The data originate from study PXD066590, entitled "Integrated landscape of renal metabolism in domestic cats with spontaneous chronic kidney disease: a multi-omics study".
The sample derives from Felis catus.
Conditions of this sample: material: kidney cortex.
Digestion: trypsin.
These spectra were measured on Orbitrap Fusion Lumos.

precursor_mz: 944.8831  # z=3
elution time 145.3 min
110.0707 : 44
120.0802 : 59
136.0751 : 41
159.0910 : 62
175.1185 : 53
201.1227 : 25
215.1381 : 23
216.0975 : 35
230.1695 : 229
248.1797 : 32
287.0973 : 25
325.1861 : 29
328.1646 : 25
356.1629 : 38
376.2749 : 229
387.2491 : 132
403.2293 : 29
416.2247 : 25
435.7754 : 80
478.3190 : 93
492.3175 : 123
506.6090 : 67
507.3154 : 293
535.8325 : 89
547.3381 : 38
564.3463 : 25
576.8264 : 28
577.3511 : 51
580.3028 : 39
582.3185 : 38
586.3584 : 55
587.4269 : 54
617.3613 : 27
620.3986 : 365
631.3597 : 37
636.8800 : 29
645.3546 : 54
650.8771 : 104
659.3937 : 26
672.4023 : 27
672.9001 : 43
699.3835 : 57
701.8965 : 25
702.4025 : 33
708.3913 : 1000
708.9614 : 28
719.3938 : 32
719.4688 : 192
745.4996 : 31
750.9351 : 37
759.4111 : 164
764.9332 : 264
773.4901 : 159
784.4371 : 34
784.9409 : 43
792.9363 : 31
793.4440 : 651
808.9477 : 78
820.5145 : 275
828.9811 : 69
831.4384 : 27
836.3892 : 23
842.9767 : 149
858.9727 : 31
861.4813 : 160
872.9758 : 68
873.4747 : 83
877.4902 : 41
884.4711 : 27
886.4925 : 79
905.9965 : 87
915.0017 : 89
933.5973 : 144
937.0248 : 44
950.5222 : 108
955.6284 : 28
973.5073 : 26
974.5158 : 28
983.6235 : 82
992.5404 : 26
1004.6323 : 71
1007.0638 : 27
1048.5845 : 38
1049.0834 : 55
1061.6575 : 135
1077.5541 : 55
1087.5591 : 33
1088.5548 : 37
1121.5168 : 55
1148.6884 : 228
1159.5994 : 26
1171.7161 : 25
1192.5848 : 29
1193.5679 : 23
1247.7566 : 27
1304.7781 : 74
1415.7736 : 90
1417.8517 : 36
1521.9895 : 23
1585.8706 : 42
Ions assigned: internal IS = 201.12, internal LT = 215.14, internal SGA = 216.10, tag ion = 230.17, y1 = 376.27, b3++ = 387.25, b4++ = 435.78, b5++ = 492.32, y2 = 507.32, b6++ = 535.83, b7-H2O++ = 577.35, b7++ = 586.36, b1 = 587.43, y3 = 620.40, b8++ = 650.88, b9-H2O++ = 699.38, b9++ = 708.39, y4 = 719.47, a3 = 745.50, b10++ = 764.93, b3 = 773.49, b11-H2O++ = 784.44, b11-H2O++ isotope = 784.94, b11++ = 793.44, y5 = 820.51, b12++ = 842.98, y15-NH3++ = 873.47, b13-H2O++ = 877.49, b13++ = 886.49, b14-H2O++ = 906.00, b14++ = 915.00, y6 = 933.60, b15++ = 950.52, a5 = 955.63, b5 = 983.62, y7 = 1004.63, b16++ = 1007.06, b17-H2O++ = 1048.58, b17-NH3++ = 1049.08, y8 = 1061.66, y9 = 1148.69, b7 = 1171.72, y10 = 1247.76, y11 = 1304.78, b9 = 1415.77, y12 = 1417.85, b11 = 1585.87
Best match: [+229.1629]-K[+229.1629]GEPISTEDLGVSGALTVLMK[+229.1629], probability 0.99
Formula: C117[13C]12H221N26[15N]3O38S | Calculated mass: 2831.6287 Da | Precursor error: -0.4 ppm | Matched intensity: 74% | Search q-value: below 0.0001 | Protein: C-1-tetrahydrofolate synthase, cytoplasmic (MTHFD1, A0ABI8A560) | Species: Felis catus | Observed mass: 2831.627 Da | Order taken from the database: G2-E3